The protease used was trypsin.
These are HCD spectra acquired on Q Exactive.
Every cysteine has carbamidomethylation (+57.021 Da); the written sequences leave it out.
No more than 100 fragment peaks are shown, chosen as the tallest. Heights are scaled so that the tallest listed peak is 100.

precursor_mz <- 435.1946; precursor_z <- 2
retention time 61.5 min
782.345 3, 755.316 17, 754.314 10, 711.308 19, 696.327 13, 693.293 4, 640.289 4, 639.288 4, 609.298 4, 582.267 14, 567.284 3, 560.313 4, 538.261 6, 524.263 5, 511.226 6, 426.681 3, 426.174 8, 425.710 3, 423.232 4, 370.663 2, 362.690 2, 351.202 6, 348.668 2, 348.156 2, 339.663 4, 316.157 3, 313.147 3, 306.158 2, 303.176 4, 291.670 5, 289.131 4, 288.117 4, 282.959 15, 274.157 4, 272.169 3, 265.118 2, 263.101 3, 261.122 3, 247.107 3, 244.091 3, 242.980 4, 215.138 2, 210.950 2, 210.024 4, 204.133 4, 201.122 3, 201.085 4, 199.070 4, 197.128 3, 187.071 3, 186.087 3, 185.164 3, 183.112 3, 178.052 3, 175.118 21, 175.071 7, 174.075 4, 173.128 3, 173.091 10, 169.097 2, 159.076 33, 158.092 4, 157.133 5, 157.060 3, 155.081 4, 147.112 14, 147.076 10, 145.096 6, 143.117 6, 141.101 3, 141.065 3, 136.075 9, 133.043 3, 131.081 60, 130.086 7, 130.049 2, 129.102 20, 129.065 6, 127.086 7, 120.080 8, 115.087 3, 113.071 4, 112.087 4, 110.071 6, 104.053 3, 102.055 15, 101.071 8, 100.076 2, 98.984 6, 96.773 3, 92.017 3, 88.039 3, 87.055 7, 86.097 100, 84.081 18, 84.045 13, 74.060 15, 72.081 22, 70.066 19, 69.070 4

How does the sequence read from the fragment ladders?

Precursor (2+) at m/z 435.1946: neutral mass 868.375 Da.

y ions: C-terminus first, starting mass water plus a proton (19.018):
y1 147.112: +128.094 = K
y3 351.202: +204.090 = maybe F + G; order not shown
y4 511.226: +160.024 = C(+57.02)
y5 582.267: +71.041 = A
y6 711.308: +129.041 = E
y7 782.345: +71.037 = A
How far from the last y ion to MH+? 87.04 = S

Reading from the N-terminal end, the b series starts at a proton (1.007):
b2 159.076: +158.069 = maybe A + S, or G + T; order not shown
b3 288.117: +129.041 = E

Partial sequence: SAEAC<gap 204.090>K.

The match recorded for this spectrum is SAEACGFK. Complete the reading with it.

204.090 = GF (calculated 204.090)
Whole peptide: calculated 868.375 Da, measured 868.375.

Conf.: firm, 99%
Fragment ions: 84.045 is imm. E-18, 84.081 is imm. K-17, 102.055 is imm. E, 120.080 is imm. F, 129.102 is y1-18, 130.086 is y1-17, 131.081 is a2, 133.043 is imm. C(cam), 141.065 is b2-18, 147.112 is y1, 159.076 is b2, 288.117 is b3, 351.202 is y3, 426.681 is precursor-17^2+, 511.226 is y4, 582.267 is y5, 693.293 is y6-18, 711.308 is y6, 782.345 is y7